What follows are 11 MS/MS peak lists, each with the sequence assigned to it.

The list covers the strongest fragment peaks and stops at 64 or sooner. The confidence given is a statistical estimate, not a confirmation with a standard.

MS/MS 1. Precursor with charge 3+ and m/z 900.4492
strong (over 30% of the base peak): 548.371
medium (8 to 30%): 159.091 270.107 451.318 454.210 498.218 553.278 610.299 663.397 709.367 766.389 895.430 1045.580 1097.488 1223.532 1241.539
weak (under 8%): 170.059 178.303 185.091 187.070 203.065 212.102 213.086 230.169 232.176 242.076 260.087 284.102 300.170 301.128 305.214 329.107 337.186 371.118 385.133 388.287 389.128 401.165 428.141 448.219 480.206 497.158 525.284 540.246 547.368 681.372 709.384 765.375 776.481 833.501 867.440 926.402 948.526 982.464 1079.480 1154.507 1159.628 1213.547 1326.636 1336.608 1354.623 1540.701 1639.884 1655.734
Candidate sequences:
1. [+304.2071]-C[+45.9877]VGVGESDGSIWNPDGIDPK[+304.2071] [90%]
Taxon: Mus musculus
Identified fragments: 451.32 (y1), 548.37 (y2), 663.40 (y3), 776.48 (y4), 833.50 (y5), 948.53 (y6), 1045.58 (y7), 1159.63 (y8), 454.21 (b1), 553.28 (b2), 610.30 (b3), 709.37 (b4), 766.39 (b5), 895.43 (b6), 982.46 (b7), 1097.49 (b8), 1154.51 (b9), 1241.54 (b10), 1354.62 (b11), 1540.70 (b12), 1079.48 (b8-H2O), 1223.53 (b10-H2O), 1336.61 (b11-H2O), 525.28 (a2), 681.37 (a4), 867.44 (a6), 1213.55 (a10), 1326.64 (a11), 185.09 (int(PD-CO)), 187.07 (int(GE)), 203.07 (int(SD)), 212.10 (int(NP)), 213.09 (int(PD)), 242.08 (int(SDG-H2O)), 260.09 (int(SDG)), 270.11 (int(PDG)), 300.17 (int(IW)), 301.13 (int(WN)), 389.13 (int(GESD)), 401.17 (int(DGID)), 498.22 (int(PDGID)), 159.09 (Imm-W), 305.21 (whole tag)

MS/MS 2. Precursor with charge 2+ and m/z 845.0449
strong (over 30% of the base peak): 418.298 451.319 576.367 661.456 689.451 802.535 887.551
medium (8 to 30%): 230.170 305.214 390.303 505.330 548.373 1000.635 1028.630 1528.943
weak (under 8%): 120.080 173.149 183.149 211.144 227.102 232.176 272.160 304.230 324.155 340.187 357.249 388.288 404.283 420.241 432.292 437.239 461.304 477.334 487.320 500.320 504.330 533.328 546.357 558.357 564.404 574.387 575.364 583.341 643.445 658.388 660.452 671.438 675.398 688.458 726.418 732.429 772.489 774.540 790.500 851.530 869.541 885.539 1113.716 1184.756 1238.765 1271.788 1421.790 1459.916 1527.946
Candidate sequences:
1. [TMTpro]-LSALLPEPLK[TMTpro] [99%]
Taxon: Mus musculus
Identified fragments: 451.32 (y1), 564.40 (y2), 661.46 (y3), 790.50 (y4), 887.55 (y5), 1000.64 (y6), 1113.72 (y7), 1184.76 (y8), 1271.79 (y9), 418.30 (b1), 505.33 (b2), 576.37 (b3), 689.45 (b4), 802.54 (b5), 1028.63 (b7), 1238.77 (b9), 643.45 (y3-H2O), 772.49 (y4-H2O), 869.54 (y5-H2O), 487.32 (b2-H2O), 558.36 (b3-H2O), 671.44 (b4-H2O), 390.30 (a1), 477.33 (a2), 548.37 (a3), 774.54 (a5), 183.15 (int(LP-CO)), 211.14 (int(LP)), 227.10 (int(PE)), 272.16 (int(SAL)), 324.16 (int(PEP)), 340.19 (int(LPE)), 437.24 (int(LPEP)), 305.21 (whole tag)

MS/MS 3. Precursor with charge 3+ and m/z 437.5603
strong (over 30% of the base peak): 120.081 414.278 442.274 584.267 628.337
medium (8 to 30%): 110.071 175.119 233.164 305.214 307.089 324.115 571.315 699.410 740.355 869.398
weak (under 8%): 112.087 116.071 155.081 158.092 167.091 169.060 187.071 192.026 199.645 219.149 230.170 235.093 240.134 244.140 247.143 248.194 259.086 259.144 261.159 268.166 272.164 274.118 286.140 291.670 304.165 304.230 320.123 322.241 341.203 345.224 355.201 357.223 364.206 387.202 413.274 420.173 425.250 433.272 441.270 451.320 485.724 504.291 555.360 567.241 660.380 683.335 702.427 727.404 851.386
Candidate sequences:
1. [+304.2071]-HEGVFIC[+45.9877]R [90%]
Taxon: Mus musculus
Identified fragments: 175.12 (y1), 324.12 (y2), 584.27 (y4), 683.34 (y5), 740.36 (y6), 869.40 (y7), 442.27 (b1), 571.32 (b2), 628.34 (b3), 727.40 (b4), 364.21 (b4²⁺), 158.09 (y1-NH3), 307.09 (y2-NH3), 420.17 (y3-NH3), 567.24 (y4-NH3), 851.39 (y7-H2O), 355.20 (b4-H2O²⁺), 414.28 (a1), 699.41 (a4), 169.06 (int(EG-H2O)), 187.07 (int(EG)), 219.15 (int(VF-CO)), 233.16 (int(FI-CO)), 247.14 (int(VF)), 261.16 (int(FI)), 286.14 (int(EGV)), 304.17 (int(GVF)), 110.07 (Imm-H), 112.09 (Imm-R-NH3), 120.08 (Imm-F), 305.21 (whole tag)

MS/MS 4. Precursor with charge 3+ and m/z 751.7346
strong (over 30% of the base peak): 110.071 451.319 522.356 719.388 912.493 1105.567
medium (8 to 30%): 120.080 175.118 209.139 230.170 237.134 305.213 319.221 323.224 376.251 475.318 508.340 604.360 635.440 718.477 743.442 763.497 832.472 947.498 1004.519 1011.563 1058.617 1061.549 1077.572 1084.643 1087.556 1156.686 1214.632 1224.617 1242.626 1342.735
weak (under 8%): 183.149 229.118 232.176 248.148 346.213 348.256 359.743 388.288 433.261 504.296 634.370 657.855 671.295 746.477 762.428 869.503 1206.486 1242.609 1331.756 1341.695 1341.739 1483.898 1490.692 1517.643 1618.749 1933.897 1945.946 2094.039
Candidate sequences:
1. [+304.2071]-AVEDIDGTHVC[+45.9877]QLAK[+304.2071] [90%]
Taxon: Mus musculus
Identified fragments: 451.32 (y1), 522.36 (y2), 635.44 (y3), 763.50 (y4), 912.49 (y5), 1011.56 (y6), 376.25 (b1), 475.32 (b2), 604.36 (b3), 719.39 (b4), 832.47 (b5), 947.50 (b6), 1004.52 (b7), 1105.57 (b8), 1242.63 (b9), 1341.70 (b10), 1490.69 (b11), 1618.75 (b12), 746.48 (y4-NH3), 1087.56 (b8-H2O), 1224.62 (b9-H2O), 348.26 (a1), 1077.57 (a8), 1214.63 (a9), 209.14 (int(HV-CO)), 229.12 (int(VE)), 237.13 (int(HV)), 110.07 (Imm-H), 305.21 (whole tag)

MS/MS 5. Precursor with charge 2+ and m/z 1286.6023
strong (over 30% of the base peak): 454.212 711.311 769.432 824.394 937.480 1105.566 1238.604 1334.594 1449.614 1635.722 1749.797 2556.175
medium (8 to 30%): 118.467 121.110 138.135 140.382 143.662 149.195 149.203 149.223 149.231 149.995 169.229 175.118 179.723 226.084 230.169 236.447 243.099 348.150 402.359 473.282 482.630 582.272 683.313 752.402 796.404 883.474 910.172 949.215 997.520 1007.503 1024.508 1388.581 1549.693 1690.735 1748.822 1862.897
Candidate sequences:
1. [+304.2071]-C[+45.9877]QEILSVDC[+45.9877]STNNPAQANLR [90%]
Taxon: Mus musculus
Identified fragments: 175.12 (y1), 473.28 (y4), 769.43 (y7), 883.47 (y8), 997.52 (y9), 1334.59 (y12), 1449.61 (y13), 1635.72 (y15), 1748.82 (y16), 454.21 (b1), 582.27 (b2), 711.31 (b3), 824.39 (b4), 937.48 (b5), 1024.51 (b6), 1238.60 (b8), 752.40 (y7-NH3), 1105.57 (b7-H2O), 683.31 (a3), 796.40 (a4)

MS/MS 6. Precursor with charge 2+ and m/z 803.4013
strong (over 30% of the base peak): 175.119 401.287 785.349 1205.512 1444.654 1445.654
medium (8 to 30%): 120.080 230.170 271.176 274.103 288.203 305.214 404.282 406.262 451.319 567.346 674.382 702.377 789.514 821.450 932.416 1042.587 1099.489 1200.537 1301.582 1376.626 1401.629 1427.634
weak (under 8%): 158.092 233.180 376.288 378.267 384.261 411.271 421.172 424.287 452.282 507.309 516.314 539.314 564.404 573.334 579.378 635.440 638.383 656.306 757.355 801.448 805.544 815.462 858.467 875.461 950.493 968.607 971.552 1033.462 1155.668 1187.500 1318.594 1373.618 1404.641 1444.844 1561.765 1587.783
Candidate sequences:
1. [+304.2071]-TTC[+45.9877]EFTGDILR [90%]
Taxon: Mus musculus
Identified fragments: 175.12 (y1), 288.20 (y2), 401.29 (y3), 516.31 (y4), 573.33 (y5), 674.38 (y6), 821.45 (y7), 950.49 (y8), 1099.49 (y9), 1200.54 (y10), 406.26 (b1), 507.31 (b2), 656.31 (b3), 785.35 (b4), 932.42 (b5), 1033.46 (b6), 1205.51 (b8), 1318.59 (b9), 158.09 (y1-NH3), 271.18 (y2-NH3), 384.26 (y3-NH3), 1187.50 (b8-H2O), 378.27 (a1), 757.36 (a4), 274.10 (int(TGD)), 421.17 (int(FTGD)), 120.08 (Imm-F), 305.21 (whole tag)

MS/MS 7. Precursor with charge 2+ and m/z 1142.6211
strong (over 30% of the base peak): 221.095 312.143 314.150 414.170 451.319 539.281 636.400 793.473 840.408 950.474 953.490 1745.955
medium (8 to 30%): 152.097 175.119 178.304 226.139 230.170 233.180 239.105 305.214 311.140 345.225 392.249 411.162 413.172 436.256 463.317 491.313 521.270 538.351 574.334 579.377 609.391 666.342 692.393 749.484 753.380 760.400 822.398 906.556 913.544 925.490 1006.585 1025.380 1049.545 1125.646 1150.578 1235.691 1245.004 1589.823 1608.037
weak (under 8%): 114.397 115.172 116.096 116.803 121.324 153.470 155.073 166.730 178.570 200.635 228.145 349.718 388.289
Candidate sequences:
1. [TMTpro]-SVTNEDVTQEQLGGAK[TMTpro] [98%]
Taxon: Mus musculus
Identified fragments: 451.32 (y1), 579.38 (y3), 636.40 (y4), 749.48 (y5), 1006.59 (y7), 1235.69 (y9), 392.25 (b1), 491.31 (b2), 950.47 (b6), 1049.55 (b7), 463.32 (a2), 305.21 (whole tag)

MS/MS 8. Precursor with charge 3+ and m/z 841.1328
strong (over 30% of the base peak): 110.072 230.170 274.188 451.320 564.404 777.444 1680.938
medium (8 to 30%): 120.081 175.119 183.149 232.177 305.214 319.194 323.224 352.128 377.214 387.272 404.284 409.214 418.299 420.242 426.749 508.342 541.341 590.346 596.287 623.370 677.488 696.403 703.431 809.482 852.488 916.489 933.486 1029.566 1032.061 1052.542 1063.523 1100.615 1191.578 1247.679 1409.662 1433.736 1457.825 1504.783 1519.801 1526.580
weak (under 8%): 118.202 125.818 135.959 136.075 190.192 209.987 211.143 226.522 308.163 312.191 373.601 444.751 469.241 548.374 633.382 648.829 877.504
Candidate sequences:
1. [TMTpro]-DGLLDDEEFALANHLIK[TMTpro] [98%]
Taxon: Mus musculus
Identified fragments: 451.32 (y1), 564.40 (y2), 677.49 (y3), 420.24 (b1), 590.35 (b3), 703.43 (b4), 933.49 (b6), 1191.58 (b8), 110.07 (Imm-H), 120.08 (Imm-F), 305.21 (whole tag)

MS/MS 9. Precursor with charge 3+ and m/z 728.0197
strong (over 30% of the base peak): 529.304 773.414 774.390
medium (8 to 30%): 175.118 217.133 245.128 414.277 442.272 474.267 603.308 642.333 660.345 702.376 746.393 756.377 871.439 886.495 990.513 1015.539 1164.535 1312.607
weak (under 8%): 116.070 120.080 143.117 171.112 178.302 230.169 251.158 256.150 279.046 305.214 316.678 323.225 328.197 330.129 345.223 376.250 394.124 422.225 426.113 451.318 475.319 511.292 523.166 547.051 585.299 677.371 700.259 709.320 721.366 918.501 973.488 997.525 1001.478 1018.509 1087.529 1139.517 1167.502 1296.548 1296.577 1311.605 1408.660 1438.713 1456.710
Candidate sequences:
1. [+304.2071]-HSMNPFC[+45.9877]EIAVEEAVR [90%]
Identified fragments: 175.12 (y1), 345.22 (y3), 474.27 (y4), 603.31 (y5), 702.38 (y6), 773.41 (y7), 886.50 (y8), 1015.54 (y9), 1164.54 (y10), 1311.61 (y11), 1408.66 (y12), 442.27 (b1), 529.30 (b2), 660.35 (b3), 774.39 (b4), 871.44 (b5), 1018.51 (b6), 1167.50 (b7), 1296.55 (b8), 328.20 (y3-NH3), 585.30 (y5-H2O), 997.53 (y9-H2O), 511.29 (b2-H2O), 256.15 (b2-H2O²⁺), 642.33 (b3-H2O), 756.38 (b4-H2O), 1001.48 (b6-NH3), 414.28 (a1), 746.39 (a4), 990.51 (a6), 143.12 (int(AV-CO)), 171.11 (int(AV)), 217.13 (int(PF-CO)), 245.13 (int(PF)), 279.05 (int(C[+45.9877]E)), 330.13 (int(EEA)), 394.12 (int(PFC[+45.9877])), 426.11 (int(FC[+45.9877]E)), 523.17 (int(PFC[+45.9877]E)), 120.08 (Imm-F), 305.21 (whole tag)

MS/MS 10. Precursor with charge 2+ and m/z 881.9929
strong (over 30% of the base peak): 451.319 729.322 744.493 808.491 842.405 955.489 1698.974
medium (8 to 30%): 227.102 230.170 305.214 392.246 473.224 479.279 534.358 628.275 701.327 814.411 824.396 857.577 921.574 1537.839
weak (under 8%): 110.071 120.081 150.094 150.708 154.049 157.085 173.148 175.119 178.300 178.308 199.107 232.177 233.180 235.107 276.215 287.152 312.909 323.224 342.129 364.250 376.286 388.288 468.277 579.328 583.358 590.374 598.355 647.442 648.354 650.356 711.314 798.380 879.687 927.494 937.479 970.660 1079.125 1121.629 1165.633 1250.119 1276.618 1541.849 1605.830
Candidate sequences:
1. [+304.2071]-SSC[+45.9877]TIIPLM[+15.9949]K[+304.2071] [90%]
Taxon: Mus musculus
Identified fragments: 451.32 (y1), 598.36 (y2), 808.49 (y4), 921.57 (y5), 392.25 (b1), 479.28 (b2), 628.28 (b3), 729.32 (b4), 842.41 (b5), 955.49 (b6), 1165.63 (b8), 534.36 (y2-CH4SO), 647.44 (y3-CH4SO), 744.49 (y4-CH4SO), 857.58 (y5-CH4SO), 970.66 (y6-CH4SO), 711.31 (b4-H2O), 824.40 (b5-H2O), 937.48 (b6-H2O), 364.25 (a1), 701.33 (a4), 814.41 (a5), 927.49 (a6), 305.21 (whole tag)

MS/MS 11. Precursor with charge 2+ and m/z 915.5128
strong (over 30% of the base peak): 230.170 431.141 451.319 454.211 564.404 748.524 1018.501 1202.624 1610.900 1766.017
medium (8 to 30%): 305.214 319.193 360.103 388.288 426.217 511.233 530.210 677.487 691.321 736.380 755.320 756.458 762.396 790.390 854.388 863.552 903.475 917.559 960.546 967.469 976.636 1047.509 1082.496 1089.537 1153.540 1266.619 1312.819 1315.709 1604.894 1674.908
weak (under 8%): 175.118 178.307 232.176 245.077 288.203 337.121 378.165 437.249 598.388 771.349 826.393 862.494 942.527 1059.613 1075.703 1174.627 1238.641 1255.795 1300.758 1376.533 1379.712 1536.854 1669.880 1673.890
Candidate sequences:
1. [+304.2071]-C[+45.9877]GPM[+15.9949]VLDALIK[+304.2071] [90%]
Taxon: Mus musculus
Identified fragments: 451.32 (y1), 564.40 (y2), 677.49 (y3), 748.52 (y4), 863.55 (y5), 976.64 (y6), 1075.70 (y7), 454.21 (b1), 511.23 (b2), 755.32 (b4), 854.39 (b5), 967.47 (b6), 1082.50 (b7), 1153.54 (b8), 1266.62 (b9), 1379.71 (b10), 1255.80 (y9-CH4SO), 1312.82 (y10-CH4SO), 691.32 (b4-CH4SO), 790.39 (b5-CH4SO), 903.48 (b6-CH4SO), 1018.50 (b7-CH4SO), 1089.54 (b8-CH4SO), 1202.62 (b9-CH4SO), 1315.71 (b10-CH4SO), 426.22 (a1), 826.39 (a5), 305.21 (whole tag)

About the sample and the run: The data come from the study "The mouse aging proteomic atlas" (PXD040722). The sample material stems from Mus musculus. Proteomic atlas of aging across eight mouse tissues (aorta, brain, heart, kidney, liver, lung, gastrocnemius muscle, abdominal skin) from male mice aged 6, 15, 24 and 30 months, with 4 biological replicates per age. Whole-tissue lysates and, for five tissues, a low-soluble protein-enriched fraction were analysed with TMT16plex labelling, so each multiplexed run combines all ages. Peptides were produced with trypsin as the protease. The instrument in this experiment was Orbitrap Fusion Lumos.